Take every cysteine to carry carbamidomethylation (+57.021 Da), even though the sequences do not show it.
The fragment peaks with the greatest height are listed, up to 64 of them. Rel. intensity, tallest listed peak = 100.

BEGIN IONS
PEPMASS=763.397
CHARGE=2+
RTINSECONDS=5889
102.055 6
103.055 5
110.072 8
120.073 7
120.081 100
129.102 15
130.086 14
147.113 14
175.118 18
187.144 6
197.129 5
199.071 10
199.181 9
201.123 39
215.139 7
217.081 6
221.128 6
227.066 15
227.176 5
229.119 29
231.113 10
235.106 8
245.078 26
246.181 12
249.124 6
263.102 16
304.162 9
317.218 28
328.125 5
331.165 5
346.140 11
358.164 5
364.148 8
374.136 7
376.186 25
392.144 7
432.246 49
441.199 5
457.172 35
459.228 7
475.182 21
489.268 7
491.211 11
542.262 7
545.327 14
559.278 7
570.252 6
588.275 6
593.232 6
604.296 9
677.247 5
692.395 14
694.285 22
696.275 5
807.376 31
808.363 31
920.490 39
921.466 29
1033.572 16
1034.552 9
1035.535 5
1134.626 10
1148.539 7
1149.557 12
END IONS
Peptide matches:
1. EDFTLLDFIN[+0.9840]AVK (99%)
Theoretical neutral mass: 1524.7712 Da; Intensity explained: 44%; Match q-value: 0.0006; Stretches of unproven order: E1-D2, T4-D7
Marked peaks: 102.055 is a1+ | 120.081 is imm(F) | 129.102 is y1-H2O+ | 130.086 is y1-NH3+ | 147.113 is y1+ | 217.081 is a2+ | 227.066 is b2-H2O+ | 245.078 is b2+ | 246.181 is y2+ | 317.218 is y3+ | 364.148 is a3+ | 374.136 is b3-H2O+ | 376.186 is int. LDF | 392.144 is b3+ | 432.246 is y4+ | 475.182 is b4-H2O+ | 489.268 is int. LLDF | 491.211 is int. DFIN[+0.9840] | 545.327 is y5+ | 692.395 is y6+ | 1134.626 is y10+

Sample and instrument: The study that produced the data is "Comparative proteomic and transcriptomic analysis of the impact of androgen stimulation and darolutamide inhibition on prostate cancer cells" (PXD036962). Sample organism: Homo sapiens. Experimental condition: strain: VCaP; material: prostate cancer cell line. Protein digestion was performed with trypsin. The spectra come from Q Exactive Plus, and fragmentation was by HCD.